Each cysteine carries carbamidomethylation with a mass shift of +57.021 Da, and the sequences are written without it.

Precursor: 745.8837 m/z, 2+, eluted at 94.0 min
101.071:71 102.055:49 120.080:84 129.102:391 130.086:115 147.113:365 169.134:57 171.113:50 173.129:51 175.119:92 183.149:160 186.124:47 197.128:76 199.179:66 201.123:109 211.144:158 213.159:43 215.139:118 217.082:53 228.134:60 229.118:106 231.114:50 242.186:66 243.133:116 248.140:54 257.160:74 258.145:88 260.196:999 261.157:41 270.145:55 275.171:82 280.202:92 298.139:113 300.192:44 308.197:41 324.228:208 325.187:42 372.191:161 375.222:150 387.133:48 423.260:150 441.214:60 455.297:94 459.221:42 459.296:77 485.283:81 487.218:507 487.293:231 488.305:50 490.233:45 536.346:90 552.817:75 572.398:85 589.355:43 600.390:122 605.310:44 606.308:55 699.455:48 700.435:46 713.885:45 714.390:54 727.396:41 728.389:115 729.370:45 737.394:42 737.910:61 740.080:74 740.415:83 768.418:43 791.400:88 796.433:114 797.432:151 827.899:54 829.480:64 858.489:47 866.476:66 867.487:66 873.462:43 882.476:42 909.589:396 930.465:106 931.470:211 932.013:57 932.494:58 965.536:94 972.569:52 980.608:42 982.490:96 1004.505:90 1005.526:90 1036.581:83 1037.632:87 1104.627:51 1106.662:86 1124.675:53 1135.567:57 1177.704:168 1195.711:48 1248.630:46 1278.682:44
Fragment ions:
- 147.113: y1 +K
- 375.222: y3 +EV
- 1004.505: y8
- 1248.630: y10 +LM
- 243.133: b2 +EL
- 930.465: b8
- 129.102: y1-H2O
- 130.086: y1-NH3
- 102.055: a1
- 215.139: a2
Top hit: ELLMTNDIWEVK (very likely, 90%)
Mods: none
Intensity explained: 15%
Bonds covered: 5 of 11
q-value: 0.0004
Stretches of unproven order: E1-L2, L3-M4, T5-I8, E10-V11

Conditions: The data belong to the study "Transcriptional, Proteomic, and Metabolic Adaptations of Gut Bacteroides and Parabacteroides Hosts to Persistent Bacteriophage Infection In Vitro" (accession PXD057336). Peptides were generated by digestion with trypsin. The mass spectrometer used was Orbitrap Exploris 480, with HCD as the fragmentation method.